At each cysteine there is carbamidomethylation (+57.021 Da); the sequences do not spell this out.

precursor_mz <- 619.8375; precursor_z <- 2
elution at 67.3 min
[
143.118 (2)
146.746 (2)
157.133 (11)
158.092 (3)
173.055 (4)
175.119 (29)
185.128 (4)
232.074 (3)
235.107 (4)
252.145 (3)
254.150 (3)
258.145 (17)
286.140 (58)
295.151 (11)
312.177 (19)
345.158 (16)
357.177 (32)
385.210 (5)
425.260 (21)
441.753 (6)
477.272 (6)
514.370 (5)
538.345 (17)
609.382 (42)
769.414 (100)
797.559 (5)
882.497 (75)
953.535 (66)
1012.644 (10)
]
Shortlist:
1. DGLALCALIHR (0.99)
Modifications: only the fixed ones
Organism: Mus musculus
Stretches of unproven order: D1-G2
Peaks accounted for: int(LA-CO) = 157.133 | y1-NH3 = 158.092 | b2 = 173.055 | y1 = 175.119 | int(LA) = 185.128 | int(CA) = 232.074 | a3 = 258.145 | b3 = 286.140 | y2-NH3 = 295.151 | y2 = 312.177 | int(ALC) = 345.158 | b4 = 357.177 | y6++ = 385.210 | y3 = 425.260 | y7++ = 441.753 | y8++ = 477.272 | y4 = 538.345 | y5 = 609.382 | y6 = 769.414 | y7 = 882.497 | y8 = 953.535

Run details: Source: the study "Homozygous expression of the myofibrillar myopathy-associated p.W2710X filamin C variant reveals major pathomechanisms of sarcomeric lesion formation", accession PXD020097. The sample is from Mus musculus. Conditions of this sample: material: soleus muscle fiber sarcoplasm, laser-microdissected; extract: tryptic digest. Digestion enzyme: trypsin. The data come from Q Exactive.